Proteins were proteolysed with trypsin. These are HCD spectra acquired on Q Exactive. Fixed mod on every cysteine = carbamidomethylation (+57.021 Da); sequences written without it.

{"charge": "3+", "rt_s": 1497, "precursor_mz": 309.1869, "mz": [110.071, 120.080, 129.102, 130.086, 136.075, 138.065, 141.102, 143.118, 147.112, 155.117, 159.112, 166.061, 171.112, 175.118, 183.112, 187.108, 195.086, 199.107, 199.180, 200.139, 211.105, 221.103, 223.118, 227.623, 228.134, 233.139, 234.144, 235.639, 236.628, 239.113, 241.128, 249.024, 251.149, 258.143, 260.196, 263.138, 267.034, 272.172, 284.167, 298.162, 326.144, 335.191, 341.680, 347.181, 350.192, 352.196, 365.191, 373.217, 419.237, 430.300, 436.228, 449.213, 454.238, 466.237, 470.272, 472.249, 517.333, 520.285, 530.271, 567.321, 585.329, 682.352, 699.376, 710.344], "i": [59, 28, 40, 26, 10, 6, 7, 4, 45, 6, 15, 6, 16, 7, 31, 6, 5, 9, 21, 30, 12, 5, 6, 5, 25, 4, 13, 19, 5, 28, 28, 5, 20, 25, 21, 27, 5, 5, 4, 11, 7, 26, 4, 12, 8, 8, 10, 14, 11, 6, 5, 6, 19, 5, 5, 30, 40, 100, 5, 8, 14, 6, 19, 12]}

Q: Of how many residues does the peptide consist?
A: 8 amino acid residues.

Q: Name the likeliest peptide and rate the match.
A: {"ILNIHTSK": "99%"}

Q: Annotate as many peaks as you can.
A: y1 at 147.112 | y2 at 234.144 | y3 at 335.191 | y4 at 472.249 | y4^2 at 236.628 | y5 at 585.329 | y6 at 699.376 | y6^2 at 350.192 | y1-H2O at 129.102 | y1-NH3 at 130.086 | y4-H2O at 454.238 | y4-H2O^2 at 227.623 | y5-H2O at 567.321 | y5-H2O^2 at 284.167 | y6-NH3 at 682.352 | y6-NH3^2 at 341.680 | a2 at 199.180 | internal HTS at 326.144 | internal IHT at 352.196 | internal NIH at 365.191 | internal NIHT at 466.237 | immonium H at 110.071

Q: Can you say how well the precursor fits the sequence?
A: Using the theoretical m/z of 309.1870, one obtains an error of -0.4 ppm.

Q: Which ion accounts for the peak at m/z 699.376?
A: m/z 699.376 is labelled y6, which refers to the last 6 residues (NIHTSK), charge 1+.